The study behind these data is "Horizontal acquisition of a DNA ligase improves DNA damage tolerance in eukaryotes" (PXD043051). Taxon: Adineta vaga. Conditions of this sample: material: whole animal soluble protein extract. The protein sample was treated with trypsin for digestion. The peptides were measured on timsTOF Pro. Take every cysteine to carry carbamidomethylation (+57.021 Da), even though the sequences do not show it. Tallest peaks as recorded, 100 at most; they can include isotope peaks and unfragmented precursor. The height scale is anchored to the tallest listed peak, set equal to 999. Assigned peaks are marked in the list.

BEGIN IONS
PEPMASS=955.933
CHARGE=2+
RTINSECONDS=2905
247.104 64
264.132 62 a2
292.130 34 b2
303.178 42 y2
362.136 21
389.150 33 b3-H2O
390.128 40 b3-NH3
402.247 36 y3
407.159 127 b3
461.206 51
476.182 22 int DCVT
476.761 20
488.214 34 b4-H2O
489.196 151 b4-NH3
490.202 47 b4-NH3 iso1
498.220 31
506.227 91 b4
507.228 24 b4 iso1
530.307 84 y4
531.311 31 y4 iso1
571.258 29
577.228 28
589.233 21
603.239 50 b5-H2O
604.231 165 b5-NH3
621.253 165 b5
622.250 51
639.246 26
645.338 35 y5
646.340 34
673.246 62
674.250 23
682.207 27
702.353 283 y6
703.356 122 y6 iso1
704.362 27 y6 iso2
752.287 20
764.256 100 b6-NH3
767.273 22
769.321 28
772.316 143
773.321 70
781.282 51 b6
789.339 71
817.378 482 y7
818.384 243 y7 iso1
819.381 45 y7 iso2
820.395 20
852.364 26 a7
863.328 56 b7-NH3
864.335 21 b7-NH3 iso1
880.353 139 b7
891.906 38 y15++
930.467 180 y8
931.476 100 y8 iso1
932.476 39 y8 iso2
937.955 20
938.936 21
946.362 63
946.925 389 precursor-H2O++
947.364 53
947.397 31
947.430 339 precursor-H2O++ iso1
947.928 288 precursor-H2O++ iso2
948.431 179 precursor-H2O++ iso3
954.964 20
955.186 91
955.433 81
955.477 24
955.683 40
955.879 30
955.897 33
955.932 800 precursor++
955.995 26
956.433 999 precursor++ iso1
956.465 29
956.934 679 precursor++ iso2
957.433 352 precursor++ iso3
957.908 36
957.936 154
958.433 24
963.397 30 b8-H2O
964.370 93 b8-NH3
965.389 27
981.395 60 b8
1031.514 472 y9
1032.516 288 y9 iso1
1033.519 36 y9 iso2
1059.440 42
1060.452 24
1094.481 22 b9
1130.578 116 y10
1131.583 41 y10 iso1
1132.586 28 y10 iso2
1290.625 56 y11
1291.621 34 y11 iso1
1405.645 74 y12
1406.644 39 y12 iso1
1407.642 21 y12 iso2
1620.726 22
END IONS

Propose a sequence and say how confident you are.
QYDVDCVTLDGDQVQR
Conf.: near certain
Other possibilities: none found

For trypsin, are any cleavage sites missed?
None.

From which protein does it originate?
Structural maintenance of chromosomes protein (XAT740_LOCUS9091, A0A814AZ98, Adineta ricciae), residues 645 to 660; it is shared, with other genes numbering 19.